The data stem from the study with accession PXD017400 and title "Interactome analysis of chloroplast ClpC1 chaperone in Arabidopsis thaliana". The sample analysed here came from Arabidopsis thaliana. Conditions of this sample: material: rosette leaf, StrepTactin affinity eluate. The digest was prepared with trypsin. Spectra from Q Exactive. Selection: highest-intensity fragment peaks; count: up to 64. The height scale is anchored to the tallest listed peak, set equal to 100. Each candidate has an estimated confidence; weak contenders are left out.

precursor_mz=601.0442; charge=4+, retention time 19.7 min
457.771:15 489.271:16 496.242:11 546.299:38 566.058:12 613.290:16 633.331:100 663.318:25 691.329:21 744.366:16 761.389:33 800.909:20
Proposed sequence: LHGSADTATHSFVGGTTQSGSNLR
Certainty: 0.90
PTMs: none
Monoisotopic mass: 2400.1418 Da
Bond coverage: 5 of 23
Precursor neutral mass: 2400.148 Da
Explained peaks: 546.299 -> y(5) | 633.331 -> y(6) | 761.389 -> y(7) | 613.290 -> b(12)++ | 691.329 -> b(14)++ | 744.366 -> y(7)-NH3